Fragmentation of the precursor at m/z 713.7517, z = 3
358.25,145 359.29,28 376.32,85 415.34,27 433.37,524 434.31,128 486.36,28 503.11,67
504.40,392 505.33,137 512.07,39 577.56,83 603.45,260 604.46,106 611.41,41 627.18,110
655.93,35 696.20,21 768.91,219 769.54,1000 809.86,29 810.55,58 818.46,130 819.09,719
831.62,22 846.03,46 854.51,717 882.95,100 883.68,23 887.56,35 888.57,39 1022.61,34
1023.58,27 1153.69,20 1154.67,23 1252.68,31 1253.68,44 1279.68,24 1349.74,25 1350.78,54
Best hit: [+229.1629]-QPGVGPASVMVGNLVAGK[+229.1629] (99%)
Modifications: a TMT 6/10/11-plex tag on the N-terminus and a TMT 6/10/11-plex tag on K18
Molecular formula: C89[13C]8H165N23[15N]2O26S
Theoretical neutral mass: 2138.2287 Da
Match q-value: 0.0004
Source protein: Disco-interacting protein 2 homolog B (DIP2B, Q9P265)
Protein's organism: Homo sapiens
Measured neutral mass: 2138.233 Da
Fragment matches: y2 (433.37) | y3 (504.40) | y4 (603.45) | b14(2+) (768.91) | b1 (358.25) | y3 M+1 (505.33) | b7-H2O or b15(2+) (818.46) | y2 M+1 (434.31) | b11(2+) (627.18) | y4 M+1 (604.46) | y1 (376.32) | b10(2+) (577.56) | b4 (611.41) | b9(2+) (512.07) | y7 (887.56) | b9 (1022.61) | b11 (1252.68) | y3-H2O (486.36) | b9 M+1 (1023.58) | y2-H2O (415.34) | b10 (1153.69)

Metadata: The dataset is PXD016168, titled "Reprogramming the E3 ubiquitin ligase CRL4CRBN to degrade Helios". Organism: Homo sapiens. The sample: run type: fraction series; strain: Jurkat; material: cells; health: T-cell acute lymphoblastic leukemia cell line; time: 4 hours; tmt channels: vehicle (DMSO) x3, ALV1 1 µM, ALV2 1 µM; fraction: 7. Proteins were proteolysed with trypsin. Acquisition details: instrument Orbitrap Fusion Lumos, fragmentation CID. Low-resolution MS/MS; allow 0.5 m/z on fragment masses.